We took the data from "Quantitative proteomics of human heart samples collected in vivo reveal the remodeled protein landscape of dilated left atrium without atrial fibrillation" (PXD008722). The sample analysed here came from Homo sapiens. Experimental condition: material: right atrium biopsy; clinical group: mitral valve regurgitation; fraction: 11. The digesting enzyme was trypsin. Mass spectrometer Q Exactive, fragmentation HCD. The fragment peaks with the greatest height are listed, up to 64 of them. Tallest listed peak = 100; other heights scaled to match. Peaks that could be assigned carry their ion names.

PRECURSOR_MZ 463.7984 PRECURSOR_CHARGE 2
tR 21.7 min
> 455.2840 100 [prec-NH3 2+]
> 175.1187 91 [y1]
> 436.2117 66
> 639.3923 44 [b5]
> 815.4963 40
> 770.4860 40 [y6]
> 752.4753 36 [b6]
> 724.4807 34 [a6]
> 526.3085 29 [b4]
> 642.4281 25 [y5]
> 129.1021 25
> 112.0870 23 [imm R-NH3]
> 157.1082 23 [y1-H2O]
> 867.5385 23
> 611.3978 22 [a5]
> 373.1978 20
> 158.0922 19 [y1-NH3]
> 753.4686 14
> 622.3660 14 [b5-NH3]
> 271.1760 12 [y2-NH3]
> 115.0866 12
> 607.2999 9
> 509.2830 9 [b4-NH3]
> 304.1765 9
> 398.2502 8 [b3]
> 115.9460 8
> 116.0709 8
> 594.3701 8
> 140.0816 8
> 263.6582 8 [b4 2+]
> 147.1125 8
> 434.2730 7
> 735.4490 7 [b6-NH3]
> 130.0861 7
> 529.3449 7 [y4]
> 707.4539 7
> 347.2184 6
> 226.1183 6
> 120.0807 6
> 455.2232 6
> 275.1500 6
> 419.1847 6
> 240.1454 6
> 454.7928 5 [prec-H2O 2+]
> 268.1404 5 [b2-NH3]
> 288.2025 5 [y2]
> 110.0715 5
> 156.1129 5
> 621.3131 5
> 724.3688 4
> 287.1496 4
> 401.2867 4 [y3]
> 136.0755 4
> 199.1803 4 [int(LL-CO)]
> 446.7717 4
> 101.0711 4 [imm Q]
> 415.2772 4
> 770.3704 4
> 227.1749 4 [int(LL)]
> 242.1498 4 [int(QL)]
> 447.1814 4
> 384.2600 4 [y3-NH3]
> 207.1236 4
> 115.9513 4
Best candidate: RQLQLLR (0.50); else RQIQLIR (0.50)
The I/L forms fit the peaks equally well.
Observed mass: 925.582 Da